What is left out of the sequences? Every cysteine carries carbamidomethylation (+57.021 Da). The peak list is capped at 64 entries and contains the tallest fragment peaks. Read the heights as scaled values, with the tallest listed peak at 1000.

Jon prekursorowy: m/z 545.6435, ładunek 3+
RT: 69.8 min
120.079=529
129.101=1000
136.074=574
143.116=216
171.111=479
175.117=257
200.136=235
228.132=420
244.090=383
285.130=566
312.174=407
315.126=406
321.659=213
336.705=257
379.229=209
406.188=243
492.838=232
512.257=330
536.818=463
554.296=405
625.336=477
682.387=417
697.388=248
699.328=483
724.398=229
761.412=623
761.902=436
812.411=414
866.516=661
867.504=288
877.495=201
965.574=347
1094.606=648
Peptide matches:
* IGADAIEVALKLEHR, 99%
Calculated mass: 1633.9152 Da
Explained intensity: 43%
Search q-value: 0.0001
Residues whose order the peaks leave open: D4-I6, A9-L10, L12-E13
Interpreted peaks: y1 (175.12); y2 (312.17); y4 (554.30); y5 (682.39); y7 (866.52); y8 (965.57); y9 (1094.61); y12^2 (697.39); y14^2 (761.41); b2 (171.11); y13-NH3^2 (724.40); a2 (143.12); int(GAD) (244.09); int(GADA) (315.13)

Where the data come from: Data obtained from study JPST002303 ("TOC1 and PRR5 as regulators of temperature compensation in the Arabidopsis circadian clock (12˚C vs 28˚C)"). Material from Arabidopsis thaliana was analysed. Enzyme: trypsin. MS2 spectra: HCD, acquired on Orbitrap Exploris 480.